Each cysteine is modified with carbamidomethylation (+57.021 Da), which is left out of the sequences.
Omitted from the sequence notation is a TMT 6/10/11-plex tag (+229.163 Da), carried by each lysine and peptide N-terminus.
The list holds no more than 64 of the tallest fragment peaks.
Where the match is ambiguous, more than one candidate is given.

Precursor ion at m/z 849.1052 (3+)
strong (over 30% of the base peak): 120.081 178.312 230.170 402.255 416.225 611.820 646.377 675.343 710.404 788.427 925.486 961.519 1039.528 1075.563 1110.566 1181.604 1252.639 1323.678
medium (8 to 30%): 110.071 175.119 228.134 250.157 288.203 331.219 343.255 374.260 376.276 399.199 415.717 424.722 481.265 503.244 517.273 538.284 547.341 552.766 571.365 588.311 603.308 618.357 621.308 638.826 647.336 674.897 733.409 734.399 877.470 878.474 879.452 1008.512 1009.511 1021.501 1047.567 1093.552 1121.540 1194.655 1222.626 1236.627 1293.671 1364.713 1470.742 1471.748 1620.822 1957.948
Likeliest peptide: TAPFSDLNFAAAANHLSATPGSR 99%
Modifications: only the fixed ones | Elemental formula: C109[13C]4H174N31[15N]O35 | Monoisotopic mass: 2544.2924 Da | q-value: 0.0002 | Precursor neutral mass: 2544.294 Da | Order not fixed by the main ion series: P3-F4, D6-L7, P20-S22
Identified fragments: H immonium at 110.071, F immonium at 120.081, y1 at 175.119, internal LN at 228.134, intact tag at 230.170, b1 at 331.219, a2 at 374.260, y4-NH3 at 399.199, b2 at 402.255, y4 at 416.225, y5 at 517.273, y6 at 588.311, b4 at 646.377, y7 at 675.343, b5 at 733.409, y8 at 788.427, b15++ at 879.452, y9 at 925.486, b7 at 961.519, y10 at 1039.528, a8 at 1047.567, b8 at 1075.563, y11 at 1110.566, y12 at 1181.604, b9 at 1222.626, y13 at 1252.639, b10 at 1293.671, y14 at 1323.678, b11 at 1364.713, y15 at 1470.742, y15 isotope at 1471.748, b14 at 1620.822

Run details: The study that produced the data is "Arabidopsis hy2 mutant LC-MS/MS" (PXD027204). The sample derives from Arabidopsis thaliana. Sample details: strain: Col-4; material: seedlings; genotype: wild type; medium: half-strength Murashige and Skoog, 1% sucrose, agar; fraction: 5. The sample was digested using trypsin. For these measurements the instrument was Orbitrap Fusion Lumos and fragmentation was done by HCD.